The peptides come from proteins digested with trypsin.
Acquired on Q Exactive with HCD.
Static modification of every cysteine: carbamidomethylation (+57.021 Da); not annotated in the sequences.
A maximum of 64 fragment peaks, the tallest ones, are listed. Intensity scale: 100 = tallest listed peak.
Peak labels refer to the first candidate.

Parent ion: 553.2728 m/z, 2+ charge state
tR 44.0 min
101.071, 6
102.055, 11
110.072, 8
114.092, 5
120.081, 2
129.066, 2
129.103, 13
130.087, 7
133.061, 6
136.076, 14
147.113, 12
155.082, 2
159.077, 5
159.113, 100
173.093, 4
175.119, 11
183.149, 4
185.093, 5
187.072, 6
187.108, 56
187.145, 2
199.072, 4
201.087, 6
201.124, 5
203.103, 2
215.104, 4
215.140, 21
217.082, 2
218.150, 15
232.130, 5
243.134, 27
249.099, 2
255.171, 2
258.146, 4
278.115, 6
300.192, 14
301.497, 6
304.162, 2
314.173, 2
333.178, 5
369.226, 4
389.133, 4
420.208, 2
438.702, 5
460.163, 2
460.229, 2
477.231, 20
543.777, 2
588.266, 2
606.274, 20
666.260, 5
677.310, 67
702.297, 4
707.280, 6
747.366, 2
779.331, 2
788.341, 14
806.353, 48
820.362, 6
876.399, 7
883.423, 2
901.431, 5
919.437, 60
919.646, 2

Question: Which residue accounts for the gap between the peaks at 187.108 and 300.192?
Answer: Observed 113.084, residue mass 113.084, matched to leucine or isoleucine (L/I).

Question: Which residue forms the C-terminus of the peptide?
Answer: Lysine, K.

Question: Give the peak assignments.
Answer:
m/z 159.113: a2
m/z 677.310: y7
m/z 919.437: y9
m/z 187.108: b2
m/z 806.353: y8
m/z 243.134: internal LE
m/z 215.140: internal LE-CO
m/z 606.274: y6
m/z 477.231: y5
m/z 218.150: y2
m/z 300.192: b3
m/z 788.341: y8-H2O
m/z 129.103: y1-H2O
m/z 147.113: y1
m/z 102.055: Imm-E
m/z 130.087: y1-NH3
m/z 187.072: internal EG
m/z 201.087: internal EA
m/z 333.178: y3
m/z 901.431: y9-H2O
m/z 201.124: y2-NH3
m/z 159.077: internal EG-CO
m/z 173.093: internal EA-CO
m/z 389.133: internal EGSD
m/z 314.173: internal LEA
m/z 420.208: y4
m/z 588.266: y6-H2O

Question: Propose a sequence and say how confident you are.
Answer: SVLEAEGSDAK
Confidence: high, 99%

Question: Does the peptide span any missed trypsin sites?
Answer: None.

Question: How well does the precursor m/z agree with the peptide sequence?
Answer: The calculated m/z is 553.2722, so the error is +1.1 ppm.

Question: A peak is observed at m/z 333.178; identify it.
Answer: It is y3 at m/z 333.178: the last 3 residues (DAK), charge 1+.